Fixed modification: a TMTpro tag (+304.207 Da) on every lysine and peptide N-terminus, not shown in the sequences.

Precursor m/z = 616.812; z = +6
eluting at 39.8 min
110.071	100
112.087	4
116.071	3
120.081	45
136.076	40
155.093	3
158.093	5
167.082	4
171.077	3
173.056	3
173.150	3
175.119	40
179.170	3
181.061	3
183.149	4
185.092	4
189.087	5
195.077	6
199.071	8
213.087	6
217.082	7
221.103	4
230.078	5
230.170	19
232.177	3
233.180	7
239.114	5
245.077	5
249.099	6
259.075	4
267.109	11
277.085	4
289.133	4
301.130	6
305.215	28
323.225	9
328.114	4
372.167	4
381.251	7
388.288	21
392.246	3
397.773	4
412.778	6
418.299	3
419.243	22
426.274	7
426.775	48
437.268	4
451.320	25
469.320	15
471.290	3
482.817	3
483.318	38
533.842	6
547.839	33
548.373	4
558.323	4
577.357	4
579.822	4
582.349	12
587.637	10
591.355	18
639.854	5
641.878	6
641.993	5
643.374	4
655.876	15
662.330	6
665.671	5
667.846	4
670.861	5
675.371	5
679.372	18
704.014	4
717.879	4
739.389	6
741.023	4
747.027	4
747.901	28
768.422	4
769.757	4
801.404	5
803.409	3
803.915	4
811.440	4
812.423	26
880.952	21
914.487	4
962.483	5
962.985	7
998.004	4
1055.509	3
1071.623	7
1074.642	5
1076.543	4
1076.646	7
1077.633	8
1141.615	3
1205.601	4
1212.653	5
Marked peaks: immonium H = 110.071; b2++ = 426.775; immonium Y = 136.076; y1 = 175.119; b3++ = 483.318; b4++ = 547.839; cleaved tag = 305.215; y12++ = 747.901; y13++ = 812.423; y3 = 419.243; y14++ = 880.952; b5++ = 591.355; y11++ = 679.372; b6++ = 655.876; b5-H2O++ = 582.349; internal HE = 267.109; y14+++ = 587.637; internal ES-H2O = 199.071; y15++ 13C = 962.985; internal ES = 217.082; y12-NH3++ = 739.389; internal HE-H2O = 249.099; y5 = 662.330; internal YH = 301.130; y16+++ = 665.671; y11-NH3++ = 670.861; internal HE-CO = 239.114; internal ES-CO = 189.087; y1-NH3 = 158.093; internal ED = 245.077; y6-NH3 = 801.404; y15+++ = 641.993; y10-NH3 = 1212.653; y15++ = 962.483; y16++ = 998.004; internal EM(+15.99)-H2O = 259.075; internal EM(+15.99) = 277.085; y13-NH3++ = 803.915; y9++ = 579.822; y17+++ = 704.014; immonium R-NH3 = 112.087; y18+++ = 747.027; internal AYH = 372.167; y7-NH3 = 914.487; y2-NH3 = 289.133; y9-NH3 = 1141.615; a1 = 392.246; y17++ = 1055.509
Best hit: DKLESEM(+15.99)EDAYHEHQANLLRQDLMR - 99%
Mods: oxidation on M7
Formula: C144[13C]14H253N41[15N]4O52S2
Intensity explained: 66%
Bond coverage: 17 of 24
Source protein: Splicing factor, proline- and glutamine-rich (SFPQ, P23246)
Location: 517-541
Organism: Homo sapiens
Precursor neutral mass: 3694.828 Da
Residues the ladder does not order: D1-K2, Q15-A16, N17-R20, Q21-D22, L23-M24

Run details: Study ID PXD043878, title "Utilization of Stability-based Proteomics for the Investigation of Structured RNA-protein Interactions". The sample was obtained from Homo sapiens. Sample conditions: strain: LNCaP; material: nuclear lysate. Digestion: trypsin. For these measurements the instrument was Orbitrap Exploris 480 and fragmentation was done by HCD.